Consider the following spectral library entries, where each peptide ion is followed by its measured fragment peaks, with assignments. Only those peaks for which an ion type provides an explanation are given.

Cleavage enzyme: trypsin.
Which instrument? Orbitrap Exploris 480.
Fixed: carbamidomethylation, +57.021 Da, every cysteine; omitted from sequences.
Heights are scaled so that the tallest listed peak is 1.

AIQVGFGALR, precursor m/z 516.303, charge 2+
120.081,0.072 <imm. F>
157.133,0.363 <a2>
175.119,0.078 <y1>
177.102,0.027 <int. GF-CO>
185.128,0.162 <b2>
200.139,0.082 <int. QV-CO>
205.097,0.016 <int. GF>
228.135,0.022 <int. QV>
242.150,0.036 <int. IQ>
271.177,0.026 <y2-NH3>
282.169,0.013 <y5²⁺>
288.203,0.016 <y2>
313.187,0.201 <b3>
333.156,0.020 <int. GFGA>
359.240,0.025 <y3>
399.236,0.016 <y4-NH3>
416.262,0.228 <y4>
563.329,0.114 <y5>
603.324,0.038 <y6-NH3>
620.351,1.000 <y6>
702.394,0.023 <y7-NH3>
719.419,0.750 <y7>
830.453,0.187 <y8-NH3>
847.478,0.618 <y8>
How sure: confident, 99%